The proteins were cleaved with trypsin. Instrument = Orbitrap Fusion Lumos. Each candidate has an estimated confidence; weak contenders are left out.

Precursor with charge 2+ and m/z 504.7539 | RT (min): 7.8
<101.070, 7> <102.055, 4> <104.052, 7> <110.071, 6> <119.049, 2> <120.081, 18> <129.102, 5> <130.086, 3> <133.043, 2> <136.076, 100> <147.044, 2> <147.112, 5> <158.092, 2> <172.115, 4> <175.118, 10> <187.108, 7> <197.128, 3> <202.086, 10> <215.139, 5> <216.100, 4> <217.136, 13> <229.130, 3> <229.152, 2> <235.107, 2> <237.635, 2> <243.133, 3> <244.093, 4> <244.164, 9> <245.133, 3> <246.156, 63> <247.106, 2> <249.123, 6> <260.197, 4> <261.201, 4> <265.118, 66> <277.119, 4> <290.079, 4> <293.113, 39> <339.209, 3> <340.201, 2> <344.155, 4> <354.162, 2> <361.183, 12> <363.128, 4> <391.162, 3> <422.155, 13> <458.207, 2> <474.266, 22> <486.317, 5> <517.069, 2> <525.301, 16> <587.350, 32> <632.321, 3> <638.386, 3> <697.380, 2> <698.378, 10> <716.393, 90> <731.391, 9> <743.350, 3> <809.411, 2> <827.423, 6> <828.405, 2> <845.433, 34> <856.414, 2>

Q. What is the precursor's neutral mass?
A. It comes to 1007.493 Da, via (m/z − 1.00728) × 2.

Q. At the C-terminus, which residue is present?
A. R (arginine).

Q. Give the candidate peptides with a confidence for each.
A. YEEILDAR, 0.99

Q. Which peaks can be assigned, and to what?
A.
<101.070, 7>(none) <102.055, 4>(imm(E)) <104.052, 7>(none) <110.071, 6>(none) <119.049, 2>(none) <120.081, 18>(none) <129.102, 5>(none) <130.086, 3>(none) <133.043, 2>(none) <136.076, 100>(imm(Y)) <147.044, 2>(none) <147.112, 5>(none) <158.092, 2>(y1-NH3) <172.115, 4>(none) <175.118, 10>(y1) <187.108, 7>(none) <197.128, 3>(none) <202.086, 10>(none) <215.139, 5>(internal EI-CO) <216.100, 4>(none) <217.136, 13>(none) <229.130, 3>(y2-NH3) <229.152, 2>(none) <235.107, 2>(none) <237.635, 2>(y4²⁺) <243.133, 3>(internal EI) <244.093, 4>(none) <244.164, 9>(none) <245.133, 3>(none) <246.156, 63>(y2) <247.106, 2>(none) <249.123, 6>(none) <260.197, 4>(none) <261.201, 4>(none) <265.118, 66>(a2) <277.119, 4>(none) <290.079, 4>(none) <293.113, 39>(b2) <339.209, 3>(none) <340.201, 2>(none) <344.155, 4>(y3-NH3) <354.162, 2>(none) <361.183, 12>(y3) <363.128, 4>(none) <391.162, 3>(none) <422.155, 13>(b3) <458.207, 2>(none) <474.266, 22>(y4) <486.317, 5>(none) <517.069, 2>(none) <525.301, 16>(none) <587.350, 32>(y5) <632.321, 3>(none) <638.386, 3>(none) <697.380, 2>(none) <698.378, 10>(y6-H2O) <716.393, 90>(y6) <731.391, 9>(none) <743.350, 3>(none) <809.411, 2>(none) <827.423, 6>(y7-H2O) <828.405, 2>(y7-NH3) <845.433, 34>(y7) <856.414, 2>(none)

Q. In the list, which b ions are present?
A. b2 and b3.

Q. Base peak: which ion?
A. You are looking at imm(Y) at m/z 136.076, which corresponds to the immonium ion of tyrosine.

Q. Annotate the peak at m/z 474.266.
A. m/z 474.266 is identified as y4, representing the last 4 residues (LDAR), charge 1+.

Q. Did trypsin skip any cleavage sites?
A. No missed sites.